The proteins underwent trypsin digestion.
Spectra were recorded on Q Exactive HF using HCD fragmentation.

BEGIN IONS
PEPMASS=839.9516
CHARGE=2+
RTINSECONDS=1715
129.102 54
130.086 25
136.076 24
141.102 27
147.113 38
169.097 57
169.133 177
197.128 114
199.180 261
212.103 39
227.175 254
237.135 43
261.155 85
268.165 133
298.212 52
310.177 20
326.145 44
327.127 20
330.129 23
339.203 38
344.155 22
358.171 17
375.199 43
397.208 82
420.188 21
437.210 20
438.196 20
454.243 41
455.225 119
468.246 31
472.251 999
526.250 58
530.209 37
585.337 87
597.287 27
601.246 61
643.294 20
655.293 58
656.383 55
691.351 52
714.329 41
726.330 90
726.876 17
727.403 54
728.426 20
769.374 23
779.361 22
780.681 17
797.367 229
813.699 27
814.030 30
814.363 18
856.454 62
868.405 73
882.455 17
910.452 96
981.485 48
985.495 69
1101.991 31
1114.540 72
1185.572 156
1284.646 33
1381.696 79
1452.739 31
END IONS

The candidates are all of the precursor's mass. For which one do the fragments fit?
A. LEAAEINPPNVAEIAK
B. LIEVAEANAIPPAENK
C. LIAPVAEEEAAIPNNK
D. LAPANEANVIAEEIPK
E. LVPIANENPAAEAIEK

The answer is C.

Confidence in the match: 0.99
Annotated peaks:
129.102	y1-H2O+
130.086	y1-NH3+
141.102	internal-AP-CO
147.113	y1+
169.097	internal-AP
169.133	internal-PV-CO
197.128	internal-PV
199.180	a2+
212.103	internal-PN
227.175	b2+
261.155	y2+
268.165	internal-APV
298.212	b3+
326.145	internal-PNN
330.129	internal-AEE
339.203	internal-APVA
358.171	y3-NH3+
375.199	y3+
397.208	internal-PVAE
454.243	y4-H2O+
455.225	y4-NH3+
472.251	y4+
526.250	internal-PVAEE
585.337	y5+
655.293	internal-PVAEEE
691.351	y13++
726.876	y14++
727.403	y7+
856.454	y8+
985.495	y9+
1114.540	y10+
1185.572	y11+
1284.646	y12+
1381.696	y13+
1452.739	y14+